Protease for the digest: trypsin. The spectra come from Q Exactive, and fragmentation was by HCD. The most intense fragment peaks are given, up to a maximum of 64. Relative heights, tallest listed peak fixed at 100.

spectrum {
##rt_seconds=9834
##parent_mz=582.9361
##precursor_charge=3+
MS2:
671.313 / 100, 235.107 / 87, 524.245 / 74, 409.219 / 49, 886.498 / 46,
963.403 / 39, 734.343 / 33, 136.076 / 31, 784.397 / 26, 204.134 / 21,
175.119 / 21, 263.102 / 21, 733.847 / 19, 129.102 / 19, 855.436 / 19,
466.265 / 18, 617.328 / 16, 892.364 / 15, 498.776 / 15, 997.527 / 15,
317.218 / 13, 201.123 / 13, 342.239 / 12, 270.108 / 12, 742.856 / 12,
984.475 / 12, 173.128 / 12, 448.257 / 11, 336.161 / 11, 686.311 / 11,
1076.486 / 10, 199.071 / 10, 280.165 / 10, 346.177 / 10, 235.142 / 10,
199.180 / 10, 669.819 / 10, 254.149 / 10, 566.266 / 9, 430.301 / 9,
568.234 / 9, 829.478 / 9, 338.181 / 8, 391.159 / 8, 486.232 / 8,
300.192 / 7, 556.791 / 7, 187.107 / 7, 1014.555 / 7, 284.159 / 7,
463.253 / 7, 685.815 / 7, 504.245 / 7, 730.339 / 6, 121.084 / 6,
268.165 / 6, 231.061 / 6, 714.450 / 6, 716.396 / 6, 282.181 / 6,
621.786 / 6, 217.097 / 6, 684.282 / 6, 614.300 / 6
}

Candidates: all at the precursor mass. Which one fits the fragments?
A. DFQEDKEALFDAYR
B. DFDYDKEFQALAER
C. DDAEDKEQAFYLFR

DFQEDKEALFDAYR, listed as A. b and y ions with a match: 17 for A, 4 for B and 2 for C.

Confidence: 99%
Explained peaks: 136.076 -> imm. Y, 175.119 -> y1, 235.107 -> a2, 263.102 -> b2, 336.161 -> y5^2, 338.181 -> y2, 391.159 -> b3, 409.219 -> y3, 524.245 -> y4, 556.791 -> y9^2, 614.300 -> y10^2, 669.819 -> y11-H2O^2, 671.313 -> y5, 733.847 -> y12-H2O^2, 734.343 -> y12-NH3^2, 742.856 -> y12^2, 784.397 -> y6, 855.436 -> y7, 892.364 -> b7, 963.403 -> b8, 984.475 -> y8, 1076.486 -> b9